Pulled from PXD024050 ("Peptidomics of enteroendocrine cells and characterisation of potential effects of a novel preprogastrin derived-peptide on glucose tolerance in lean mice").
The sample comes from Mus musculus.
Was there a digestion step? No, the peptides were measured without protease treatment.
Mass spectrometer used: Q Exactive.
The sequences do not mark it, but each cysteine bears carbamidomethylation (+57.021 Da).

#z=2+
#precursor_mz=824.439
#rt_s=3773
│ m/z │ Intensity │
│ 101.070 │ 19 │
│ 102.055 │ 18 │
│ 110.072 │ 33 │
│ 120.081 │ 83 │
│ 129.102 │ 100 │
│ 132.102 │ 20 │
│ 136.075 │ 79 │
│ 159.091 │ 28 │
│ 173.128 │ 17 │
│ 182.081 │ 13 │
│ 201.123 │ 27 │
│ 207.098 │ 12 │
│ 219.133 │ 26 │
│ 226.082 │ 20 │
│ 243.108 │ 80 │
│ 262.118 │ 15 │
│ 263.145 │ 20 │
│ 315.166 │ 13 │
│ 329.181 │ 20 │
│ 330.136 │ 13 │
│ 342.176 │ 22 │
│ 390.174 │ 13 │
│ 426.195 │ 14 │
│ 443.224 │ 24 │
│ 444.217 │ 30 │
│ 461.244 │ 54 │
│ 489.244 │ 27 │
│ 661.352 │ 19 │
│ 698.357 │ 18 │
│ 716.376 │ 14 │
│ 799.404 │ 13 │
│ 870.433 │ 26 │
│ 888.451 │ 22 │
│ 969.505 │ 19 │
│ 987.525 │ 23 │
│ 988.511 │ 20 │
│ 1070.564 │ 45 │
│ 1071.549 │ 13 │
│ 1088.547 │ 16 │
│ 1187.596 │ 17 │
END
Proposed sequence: FGGAGVGGITAVTVNQSL
Confidence: confident
Mods: none | Intensity explained: 61% | Backbone bonds with an ion: 9 of 17 | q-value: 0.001 | Observed mass: 1646.863 Da
Fragment annotation: 120.081 F immonium, 243.108 NQ internal, 461.244 y4, 1070.564 b13-H2O, 444.217 y4-NH3, 489.244 b6, 201.123 y2-H2O, 219.133 y2, 870.433 b11-H2O, 443.224 y4-H2O, 987.525 b12, 342.176 VNQ internal, 888.451 b11, 132.102 y1, 329.181 y3-H2O, 969.505 b12-H2O, 101.070 Q immonium, 661.352 y6, 698.357 b9-H2O, 262.118 b3, 716.376 b9, 799.404 b10-H2O, 315.166 TVN internal, 390.174 b5